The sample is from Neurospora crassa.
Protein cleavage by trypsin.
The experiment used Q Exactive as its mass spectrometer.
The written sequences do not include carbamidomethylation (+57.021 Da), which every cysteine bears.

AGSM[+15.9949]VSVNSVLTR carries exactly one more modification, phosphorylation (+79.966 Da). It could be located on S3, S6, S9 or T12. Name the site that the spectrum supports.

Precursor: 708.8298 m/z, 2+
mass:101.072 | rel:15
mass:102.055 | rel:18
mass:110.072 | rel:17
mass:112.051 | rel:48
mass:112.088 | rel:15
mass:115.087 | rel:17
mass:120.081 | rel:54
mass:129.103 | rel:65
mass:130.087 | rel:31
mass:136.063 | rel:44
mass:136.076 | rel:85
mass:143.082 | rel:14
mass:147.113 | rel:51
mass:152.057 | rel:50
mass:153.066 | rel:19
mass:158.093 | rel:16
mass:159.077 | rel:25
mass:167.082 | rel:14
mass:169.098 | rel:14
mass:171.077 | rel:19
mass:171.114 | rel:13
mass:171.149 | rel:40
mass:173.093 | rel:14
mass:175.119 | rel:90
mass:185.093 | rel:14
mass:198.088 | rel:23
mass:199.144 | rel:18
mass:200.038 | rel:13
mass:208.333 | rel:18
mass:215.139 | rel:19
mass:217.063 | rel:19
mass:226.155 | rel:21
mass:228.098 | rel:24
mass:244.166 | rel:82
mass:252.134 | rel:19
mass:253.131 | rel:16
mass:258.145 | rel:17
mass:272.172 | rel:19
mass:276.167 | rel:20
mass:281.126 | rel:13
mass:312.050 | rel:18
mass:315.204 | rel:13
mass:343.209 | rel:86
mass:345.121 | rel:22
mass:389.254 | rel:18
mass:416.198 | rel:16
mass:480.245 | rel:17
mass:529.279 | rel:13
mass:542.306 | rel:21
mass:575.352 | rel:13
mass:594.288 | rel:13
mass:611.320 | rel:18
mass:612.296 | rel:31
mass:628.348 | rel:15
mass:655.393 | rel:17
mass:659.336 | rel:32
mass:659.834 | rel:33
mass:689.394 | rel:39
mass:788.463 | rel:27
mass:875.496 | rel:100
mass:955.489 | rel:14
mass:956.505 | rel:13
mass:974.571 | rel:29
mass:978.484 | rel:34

Site = S3; peptide = AGS[+79.9663]M[+15.9949]VSVNSVLTR. There is a fit between y8 at 875.496 and y9 at 974.571 and S3, and none between y8 at 875.496 and y9 at 974.571 and S6. The evidence from y6 at 689.394, y8 at 875.496 and y9 at 974.571 fits S3 and not S9. The assignment to S3 agrees with y6 at 689.394, y8 at 875.496 and y9 at 974.571, while the assignment to T12 does not.

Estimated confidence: confident, 99%
Annotation:
175.119 y1
276.167 y2
389.254 y3
575.352 y5
689.394 y6
788.463 y7
875.496 y8
974.571 y9
158.093 y1-NH3
198.088 b3-H3PO4
345.121 b4-H3PO4
101.072 a2
112.088 imm(R-NH3)